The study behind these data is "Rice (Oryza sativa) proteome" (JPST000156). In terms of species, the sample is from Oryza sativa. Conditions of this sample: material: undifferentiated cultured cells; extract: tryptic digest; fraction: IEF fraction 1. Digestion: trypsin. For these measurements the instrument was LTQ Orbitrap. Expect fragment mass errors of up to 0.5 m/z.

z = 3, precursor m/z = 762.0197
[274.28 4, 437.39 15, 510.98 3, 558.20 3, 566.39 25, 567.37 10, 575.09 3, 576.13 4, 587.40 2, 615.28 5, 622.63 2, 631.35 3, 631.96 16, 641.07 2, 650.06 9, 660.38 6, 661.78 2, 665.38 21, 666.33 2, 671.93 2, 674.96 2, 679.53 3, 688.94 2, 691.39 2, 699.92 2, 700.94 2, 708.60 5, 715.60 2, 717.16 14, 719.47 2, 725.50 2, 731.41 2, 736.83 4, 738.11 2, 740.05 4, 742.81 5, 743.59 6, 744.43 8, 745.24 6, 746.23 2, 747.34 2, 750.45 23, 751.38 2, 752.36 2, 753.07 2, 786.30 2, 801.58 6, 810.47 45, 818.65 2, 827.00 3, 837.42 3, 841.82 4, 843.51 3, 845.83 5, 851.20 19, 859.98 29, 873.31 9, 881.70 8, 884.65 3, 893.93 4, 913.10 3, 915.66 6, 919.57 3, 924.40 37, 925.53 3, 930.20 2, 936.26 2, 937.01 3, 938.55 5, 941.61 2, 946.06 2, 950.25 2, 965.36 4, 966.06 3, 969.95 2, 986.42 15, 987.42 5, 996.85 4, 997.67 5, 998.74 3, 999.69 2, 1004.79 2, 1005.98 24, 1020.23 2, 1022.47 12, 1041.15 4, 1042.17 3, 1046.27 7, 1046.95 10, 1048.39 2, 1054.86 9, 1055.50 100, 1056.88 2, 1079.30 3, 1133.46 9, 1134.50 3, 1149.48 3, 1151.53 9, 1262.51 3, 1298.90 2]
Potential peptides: {"LRDDDEELFEGNWVEYVR": "secure"}
PTMs: none | Chemical formula: C101H146N26O35 | Monoisotopic mass: 2283.0444 Da | Intensity explained: 61% | Bonds covered: 13 of 17 | Neutral mass: 2283.037 Da
Assignments: 274.28 is y2+; 566.39 is y4+; 665.38 is y5+; 1022.47 is y8+; 1151.53 is y9+; 650.06 is y10++; 615.28 is b5+; 744.43 is b6+; 873.31 is b7+; 986.42 is b8+; 1133.46 is b9+; 1262.51 is b10+; 631.96 is b10++; 660.38 is b11++; 717.16 is b12++; 810.47 is b13++; 859.98 is b14++; 924.40 is b15++; 1005.98 is b16++; 1055.50 is b17++; 437.39 is b7++ or y3+; 1046.95 is b17-NH3++ or b17-H2O++; 666.33 is y5+ isotope; 987.42 is b8+ isotope